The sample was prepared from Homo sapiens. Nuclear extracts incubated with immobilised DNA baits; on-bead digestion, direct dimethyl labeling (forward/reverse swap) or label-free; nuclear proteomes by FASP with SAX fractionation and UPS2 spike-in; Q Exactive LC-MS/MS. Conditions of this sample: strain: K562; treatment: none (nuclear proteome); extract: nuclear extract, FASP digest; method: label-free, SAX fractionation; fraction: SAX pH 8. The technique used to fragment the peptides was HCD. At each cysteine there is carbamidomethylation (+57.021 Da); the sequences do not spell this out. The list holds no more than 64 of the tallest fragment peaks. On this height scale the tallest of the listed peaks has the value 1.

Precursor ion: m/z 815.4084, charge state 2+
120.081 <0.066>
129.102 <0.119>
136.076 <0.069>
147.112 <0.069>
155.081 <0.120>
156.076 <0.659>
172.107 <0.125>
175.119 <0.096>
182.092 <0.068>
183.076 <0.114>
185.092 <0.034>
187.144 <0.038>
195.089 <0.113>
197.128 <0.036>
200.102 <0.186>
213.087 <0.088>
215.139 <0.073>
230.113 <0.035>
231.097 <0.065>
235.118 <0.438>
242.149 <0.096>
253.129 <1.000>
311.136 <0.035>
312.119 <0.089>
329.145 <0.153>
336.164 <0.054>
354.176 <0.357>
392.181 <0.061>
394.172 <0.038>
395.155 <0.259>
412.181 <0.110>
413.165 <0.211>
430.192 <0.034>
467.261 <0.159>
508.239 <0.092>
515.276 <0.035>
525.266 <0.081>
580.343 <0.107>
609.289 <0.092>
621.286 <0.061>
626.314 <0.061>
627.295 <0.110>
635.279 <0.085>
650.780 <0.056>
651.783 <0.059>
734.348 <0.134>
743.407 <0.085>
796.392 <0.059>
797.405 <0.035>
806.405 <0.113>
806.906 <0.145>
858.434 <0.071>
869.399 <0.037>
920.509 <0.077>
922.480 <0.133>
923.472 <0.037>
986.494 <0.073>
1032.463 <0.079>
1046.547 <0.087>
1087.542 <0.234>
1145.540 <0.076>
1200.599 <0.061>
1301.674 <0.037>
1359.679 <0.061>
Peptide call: QAETLTQDYIITPH
Certainty: 99%
Alternatives: none
Molecular formula: C72H112N18O25 | Calculated monoisotopic mass: 1628.8046 Da | Precursor error: -1.4 ppm | Species: Homo sapiens
Fragment matches: 156.076 [y1], 253.129 [y2], 354.176 [y3], 467.261 [y4], 580.343 [y5], 743.407 [y6], 858.434 [y7], 986.494 [y8], 1087.542 [y9], 1301.674 [y11], 200.102 [b2], 329.145 [b3], 430.192 [b4], 235.118 [y2-H2O], 336.164 [y3-H2O], 182.092 [b2-H2O], 183.076 [b2-NH3], 311.136 [b3-H2O], 312.119 [b3-NH3], 412.181 [b4-H2O], 413.165 [b4-NH3], 525.266 [b5-H2O], 626.314 [b6-H2O], 627.295 [b6-NH3], 869.399 [b8-H2O], 1032.463 [b9-H2O], 1145.540 [b10-H2O], 1359.679 [b12-H2O], 172.107 [a2], 806.405 [p-H2O²⁺], 187.144 [TL-CO internal], 197.128 [TL-H2O internal], 213.087 [ET-H2O internal], 215.139 [TL internal], 230.113 [TQ internal], 231.097 [ET internal], 392.181 [DYI internal], 136.076 [imm. Y], 806.906 [p-H2O²⁺+i]